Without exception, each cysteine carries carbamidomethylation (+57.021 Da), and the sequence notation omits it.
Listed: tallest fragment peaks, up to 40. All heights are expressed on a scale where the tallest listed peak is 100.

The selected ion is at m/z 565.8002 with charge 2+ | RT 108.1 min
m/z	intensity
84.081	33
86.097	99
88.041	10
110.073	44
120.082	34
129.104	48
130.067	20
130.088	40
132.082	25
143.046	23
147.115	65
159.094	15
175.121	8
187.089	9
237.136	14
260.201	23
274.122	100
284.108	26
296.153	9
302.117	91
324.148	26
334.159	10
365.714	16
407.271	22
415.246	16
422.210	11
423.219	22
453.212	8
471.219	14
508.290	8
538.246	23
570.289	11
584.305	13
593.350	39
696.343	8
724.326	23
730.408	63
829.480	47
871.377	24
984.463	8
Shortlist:
* DWVHWFLK (0.99)
PTMs: none; Molecular formula: C58H75N13O11; Calculated monoisotopic mass: 1129.5709 Da; Protein match: Membrane-bound acylglycerophosphatidylinositol O-acyltransferase MBOAT7 (MBOAT7, Q96N66); Position in protein: 396-403; Organism: Homo sapiens; Neutral mass: 1129.586 Da; Cleavage: one end was not made by the enzyme; Residues whose order the peaks leave open: none
Assignments:
84.08	K-17 immonium
86.10	L/I immonium
88.04	a1
110.07	H immonium
120.08	F immonium
129.10	y1-18
130.09	y1-17
147.12	y1
159.09	W immonium
237.14	internal VH
260.20	y2
274.12	a2
284.11	b2-18
296.15	internal HW-28
302.12	b2
324.15	internal HW
334.16	internal WF
365.71	y5^2
407.27	y3
415.25	y6^2
423.22	internal WVH
471.22	internal HWF
508.29	y7^2
538.25	b4
570.29	internal VHWF
584.31	internal HWFL
593.35	y4
724.33	b5
730.41	y5
829.48	y6
984.46	b7

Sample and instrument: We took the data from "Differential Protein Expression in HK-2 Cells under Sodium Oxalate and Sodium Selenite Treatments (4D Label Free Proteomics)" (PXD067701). organism=Homo sapiens. Experimental condition: strain: HK-2; material: cells. The proteins had been digested by trypsin. Spectra were acquired by HCD fragmentation; the instrument was Q Exactive.